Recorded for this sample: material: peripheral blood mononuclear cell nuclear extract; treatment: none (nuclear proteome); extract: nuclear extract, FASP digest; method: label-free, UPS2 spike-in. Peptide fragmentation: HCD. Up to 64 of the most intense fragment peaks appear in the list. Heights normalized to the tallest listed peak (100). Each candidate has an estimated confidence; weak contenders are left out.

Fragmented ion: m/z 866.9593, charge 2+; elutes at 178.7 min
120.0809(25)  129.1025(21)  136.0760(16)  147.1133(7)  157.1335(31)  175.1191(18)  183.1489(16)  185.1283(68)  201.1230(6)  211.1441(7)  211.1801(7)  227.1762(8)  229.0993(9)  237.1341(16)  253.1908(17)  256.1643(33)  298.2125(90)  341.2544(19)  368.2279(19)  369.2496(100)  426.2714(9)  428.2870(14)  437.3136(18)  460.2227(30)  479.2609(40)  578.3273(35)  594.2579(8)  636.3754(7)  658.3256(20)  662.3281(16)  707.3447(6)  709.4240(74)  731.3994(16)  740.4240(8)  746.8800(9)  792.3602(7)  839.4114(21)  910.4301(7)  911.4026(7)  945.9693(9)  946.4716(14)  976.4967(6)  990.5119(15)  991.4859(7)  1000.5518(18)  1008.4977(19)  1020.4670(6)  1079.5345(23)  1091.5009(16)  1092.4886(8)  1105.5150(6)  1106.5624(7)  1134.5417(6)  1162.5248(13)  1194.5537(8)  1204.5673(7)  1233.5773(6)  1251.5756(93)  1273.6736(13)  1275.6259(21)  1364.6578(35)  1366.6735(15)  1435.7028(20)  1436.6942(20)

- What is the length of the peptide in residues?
  18 amino acid residues.

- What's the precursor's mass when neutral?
  It is 1731.904 Da, since (m/z − 1.00728) × 2 gives that value.

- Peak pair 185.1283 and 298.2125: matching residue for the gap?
  Observed 113.0842, residue mass 113.0841, matched to leucine or isoleucine (L/I).

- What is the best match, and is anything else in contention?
  LAIALGDAVNHPTPMAAA
Probability: 99%

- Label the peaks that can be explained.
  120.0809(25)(unknown)  129.1025(21)(unknown)  136.0760(16)(unknown)  147.1133(7)(unknown)  157.1335(31)(a2)  175.1191(18)(unknown)  183.1489(16)(unknown)  185.1283(68)(b2)  201.1230(6)(unknown)  211.1441(7)(unknown)  211.1801(7)(unknown)  227.1762(8)(unknown)  229.0993(9)(int(PM))  237.1341(16)(unknown)  253.1908(17)(unknown)  256.1643(33)(int(AIA))  298.2125(90)(b3)  341.2544(19)(a4)  368.2279(19)(unknown)  369.2496(100)(b4)  426.2714(9)(unknown)  428.2870(14)(unknown)  437.3136(18)(unknown)  460.2227(30)(y5)  479.2609(40)(unknown)  578.3273(35)(unknown)  594.2579(8)(unknown)  636.3754(7)(b7-H2O)  658.3256(20)(y7)  662.3281(16)(unknown)  707.3447(6)(unknown)  709.4240(74)(unknown)  731.3994(16)(unknown)  740.4240(8)(unknown)  746.8800(9)(unknown)  792.3602(7)(unknown)  839.4114(21)(unknown)  910.4301(7)(unknown)  911.4026(7)(unknown)  945.9693(9)(unknown)  946.4716(14)(unknown)  976.4967(6)(unknown)  990.5119(15)(unknown)  991.4859(7)(unknown)  1000.5518(18)(unknown)  1008.4977(19)(y10)  1020.4670(6)(unknown)  1079.5345(23)(y11)  1091.5009(16)(unknown)  1092.4886(8)(unknown)  1105.5150(6)(unknown)  1106.5624(7)(unknown)  1134.5417(6)(unknown)  1162.5248(13)(unknown)  1194.5537(8)(y12)  1204.5673(7)(unknown)  1233.5773(6)(y13-H2O)  1251.5756(93)(y13)  1273.6736(13)(b13)  1275.6259(21)(unknown)  1364.6578(35)(y14)  1366.6735(15)(unknown)  1435.7028(20)(y15)  1436.6942(20)(y15 M+1)